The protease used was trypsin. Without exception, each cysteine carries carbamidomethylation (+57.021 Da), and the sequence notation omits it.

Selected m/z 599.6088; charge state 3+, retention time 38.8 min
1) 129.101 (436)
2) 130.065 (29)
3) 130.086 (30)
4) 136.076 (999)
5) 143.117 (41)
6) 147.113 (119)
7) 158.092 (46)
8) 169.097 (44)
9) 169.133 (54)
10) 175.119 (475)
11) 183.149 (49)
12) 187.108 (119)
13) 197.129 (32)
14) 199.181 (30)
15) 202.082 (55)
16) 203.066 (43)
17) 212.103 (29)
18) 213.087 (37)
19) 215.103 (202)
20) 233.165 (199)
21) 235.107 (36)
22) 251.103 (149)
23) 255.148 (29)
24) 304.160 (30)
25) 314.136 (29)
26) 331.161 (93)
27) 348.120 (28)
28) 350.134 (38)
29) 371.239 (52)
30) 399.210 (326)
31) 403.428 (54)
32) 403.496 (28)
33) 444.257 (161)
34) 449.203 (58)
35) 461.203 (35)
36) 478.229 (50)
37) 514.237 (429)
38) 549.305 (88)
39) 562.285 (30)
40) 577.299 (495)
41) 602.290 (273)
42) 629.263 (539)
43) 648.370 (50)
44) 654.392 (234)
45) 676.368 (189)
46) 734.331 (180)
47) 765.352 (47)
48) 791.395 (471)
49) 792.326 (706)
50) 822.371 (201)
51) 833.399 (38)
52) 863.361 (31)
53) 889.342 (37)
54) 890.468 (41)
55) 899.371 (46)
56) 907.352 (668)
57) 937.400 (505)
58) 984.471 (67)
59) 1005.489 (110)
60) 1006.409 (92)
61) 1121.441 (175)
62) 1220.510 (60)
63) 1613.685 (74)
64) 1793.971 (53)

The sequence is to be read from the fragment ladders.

At charge 3+, a precursor m/z of 599.6088 gives a neutral mass of 1795.805 Da.

The y ladder begins at 19.018 (water plus a proton) and is read from the C-terminus:
y1 175.119: +156.101 = R
y3 399.210: +224.091 = a gap, perhaps H + S
y4 514.237: +115.027 = D
y5 629.263: +115.026 = D
y6 792.326: +163.063 = Y
y7 907.352: +115.026 = D
y9 1121.441: +214.089 = a gap, perhaps D + V
y10 1220.510: +99.069 = V
From the end of the y ladder to the whole peptide (MH+): 576.30 = a gap that this step does not resolve

b series, N-terminal end first, starting from the mass of a proton (1.007):
b? 331.161: +330.154 = a gap that this step does not resolve
b? 478.229: +147.068 = F
b? 577.299: +99.070 = V
b? 676.368: +99.069 = V
b? 791.395: +115.027 = D
b? 890.468: +99.073 = V
b? 1005.489: +115.021 = D

The steps fix {330.154}FVVDVDYDD{224.091}R, where a mass stands for residues that they leave open.

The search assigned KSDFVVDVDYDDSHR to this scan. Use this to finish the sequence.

330.154 = KSD (calculated 330.154)
224.091 = SH (calculated 224.091)
Calculated mass 1795.801 Da; observed 1795.805 Da.

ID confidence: high
Annotation: 175.119 -> y_1, 399.210 -> y_3, 514.237 -> y_4, 629.263 -> y_5, 792.326 -> y_6, 907.352 -> y_7, 1121.441 -> y_9, 1220.510 -> y_10, 331.161 -> b_3, 478.229 -> b_4, 577.299 -> b_5, 676.368 -> b_6, 791.395 -> b_7, 890.468 -> b_8, 1005.489 -> b_9, 158.092 -> y_1-NH3, 889.342 -> y_7-H2O, 314.136 -> b_3-NH3, 461.203 -> b_4-NH3, 549.305 -> a_5, 648.370 -> a_6, 187.108 -> int VD-CO, 203.066 -> int SD, 215.103 -> int VD, 350.134 -> int SDF, 449.203 -> int SDFV, 136.076 -> immonium Y